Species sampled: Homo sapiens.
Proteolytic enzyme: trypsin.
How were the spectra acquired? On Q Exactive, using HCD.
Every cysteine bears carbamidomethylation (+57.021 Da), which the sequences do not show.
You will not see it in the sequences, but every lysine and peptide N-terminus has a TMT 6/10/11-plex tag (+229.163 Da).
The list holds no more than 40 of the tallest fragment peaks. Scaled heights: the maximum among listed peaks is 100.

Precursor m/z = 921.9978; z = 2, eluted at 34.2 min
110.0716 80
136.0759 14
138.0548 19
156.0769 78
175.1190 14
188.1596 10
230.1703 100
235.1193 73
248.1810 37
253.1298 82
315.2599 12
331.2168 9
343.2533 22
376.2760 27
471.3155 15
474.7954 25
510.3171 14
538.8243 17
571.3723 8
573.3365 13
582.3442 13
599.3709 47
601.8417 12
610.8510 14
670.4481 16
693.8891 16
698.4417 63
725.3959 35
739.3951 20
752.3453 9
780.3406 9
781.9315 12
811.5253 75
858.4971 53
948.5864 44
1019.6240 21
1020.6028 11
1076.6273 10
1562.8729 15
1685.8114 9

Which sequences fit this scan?
* LQQVLHAGSGPCLPH | near certain

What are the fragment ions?
110.0716 = immonium H | 156.0769 = y1 | 230.1703 = intact tag | 235.1193 = y2-H2O | 253.1298 = y2 | 315.2599 = a1 | 343.2533 = b1 | 471.3155 = b2 | 510.3171 = b7(2+) | 538.8243 = b8(2+) | 571.3723 = a3 | 573.3365 = b9-H2O(2+) | 582.3442 = b9(2+) | 599.3709 = b3 | 601.8417 = b10-H2O(2+) | 610.8510 = b10(2+) | 670.4481 = a4 | 698.4417 = b4 | 739.3951 = b12(2+) | 811.5253 = b5 | 948.5864 = b6 | 1019.6240 = b7

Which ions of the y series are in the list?
y1 and y2.